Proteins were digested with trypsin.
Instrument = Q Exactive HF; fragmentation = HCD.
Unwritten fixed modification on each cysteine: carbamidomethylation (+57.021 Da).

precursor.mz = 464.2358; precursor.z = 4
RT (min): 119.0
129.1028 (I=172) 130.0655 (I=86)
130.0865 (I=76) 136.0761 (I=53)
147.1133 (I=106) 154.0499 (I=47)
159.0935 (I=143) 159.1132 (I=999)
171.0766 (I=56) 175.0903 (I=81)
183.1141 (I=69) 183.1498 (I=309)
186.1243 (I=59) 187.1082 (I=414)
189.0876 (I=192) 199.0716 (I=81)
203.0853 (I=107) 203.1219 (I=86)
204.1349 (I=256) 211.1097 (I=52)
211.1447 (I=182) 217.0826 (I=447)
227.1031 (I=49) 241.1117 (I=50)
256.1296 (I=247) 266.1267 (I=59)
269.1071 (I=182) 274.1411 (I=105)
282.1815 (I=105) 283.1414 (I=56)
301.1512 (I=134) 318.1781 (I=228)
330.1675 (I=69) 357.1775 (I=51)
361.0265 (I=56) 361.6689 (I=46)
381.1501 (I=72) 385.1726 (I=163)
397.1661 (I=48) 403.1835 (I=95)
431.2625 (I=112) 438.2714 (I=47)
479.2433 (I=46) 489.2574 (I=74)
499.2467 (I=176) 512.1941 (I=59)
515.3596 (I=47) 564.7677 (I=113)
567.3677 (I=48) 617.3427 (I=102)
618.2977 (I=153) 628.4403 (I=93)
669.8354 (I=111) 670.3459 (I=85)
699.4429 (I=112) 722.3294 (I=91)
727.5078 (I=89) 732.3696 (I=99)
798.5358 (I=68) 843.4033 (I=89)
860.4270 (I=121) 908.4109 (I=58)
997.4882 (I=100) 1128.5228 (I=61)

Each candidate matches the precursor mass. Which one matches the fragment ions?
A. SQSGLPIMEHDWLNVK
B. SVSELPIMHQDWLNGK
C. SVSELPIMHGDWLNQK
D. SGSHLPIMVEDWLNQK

Which one? B, SVSELPIMHQDWLNGK. Count of matched b and y ions: 1 for A, 15 for B, 10 for C and 1 for D.

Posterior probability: 99%
Fragment ions:
147.1133	y1
204.1349	y2
318.1781	y3
431.2625	y4
617.3427	y5
732.3696	y6
860.4270	y7
997.4882	y8
499.2467	y8++
1128.5228	y9
564.7677	y9++
669.8354	y11++
187.1082	b2
274.1411	b3
403.1835	b4
129.1028	y1-H2O
130.0865	y1-NH3
186.1243	y2-H2O
301.1512	y3-NH3
843.4033	y7-NH3
256.1296	b3-H2O
385.1726	b4-H2O
159.1132	a2
183.1498	int(LP-CO)
189.0876	int(SE-CO)
199.0716	int(SE-H2O)
211.1447	int(LP)
217.0826	int(SE)
241.1117	int(MH-CO)
266.1267	int(HQ)
269.1071	int(MH)
330.1675	int(SEL)
381.1501	int(HQD)
397.1661	int(MHQ)
479.2433	int(PIMH)
512.1941	int(MHQD)
722.3294	int(PIMHQD)
159.0935	imm(W)